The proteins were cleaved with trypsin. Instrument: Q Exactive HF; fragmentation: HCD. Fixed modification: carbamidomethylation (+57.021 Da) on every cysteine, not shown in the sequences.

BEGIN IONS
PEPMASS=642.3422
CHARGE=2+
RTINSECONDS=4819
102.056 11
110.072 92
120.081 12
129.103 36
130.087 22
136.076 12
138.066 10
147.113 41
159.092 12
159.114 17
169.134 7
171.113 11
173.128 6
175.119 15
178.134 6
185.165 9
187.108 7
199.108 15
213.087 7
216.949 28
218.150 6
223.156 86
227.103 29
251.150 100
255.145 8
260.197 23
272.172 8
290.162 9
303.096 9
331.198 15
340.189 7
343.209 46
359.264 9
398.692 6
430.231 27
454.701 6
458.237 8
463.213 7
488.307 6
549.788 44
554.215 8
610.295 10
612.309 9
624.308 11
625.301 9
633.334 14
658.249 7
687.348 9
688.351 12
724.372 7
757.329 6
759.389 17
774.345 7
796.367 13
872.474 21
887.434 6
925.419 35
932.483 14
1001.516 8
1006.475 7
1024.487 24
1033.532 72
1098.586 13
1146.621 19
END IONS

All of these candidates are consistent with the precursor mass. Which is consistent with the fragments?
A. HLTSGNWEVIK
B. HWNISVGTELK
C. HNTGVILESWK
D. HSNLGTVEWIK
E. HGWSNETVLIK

HLTSGNWEVIK, option A. Matched b and y ions: 14 for A, 4 for B, 2 for C, 5 for D and 4 for E.

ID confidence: 99%
Fragment ions: 147.113 [y1], 260.197 [y2], 359.264 [y3], 488.307 [y4], 932.483 [y8], 1033.532 [y9], 1146.621 [y10], 251.150 [b2], 610.295 [b6], 796.367 [b7], 398.692 [b7^2+], 925.419 [b8], 463.213 [b8^2+], 1024.487 [b9], 129.103 [y1-H2O], 130.087 [y1-NH3], 458.237 [y8-NH3^2+], 454.701 [b8-NH3^2+], 1006.475 [b9-H2O], 223.156 [a2], 633.334 [p-H2O^2+], 102.056 [E immonium], 110.072 [H immonium], 159.092 [W immonium]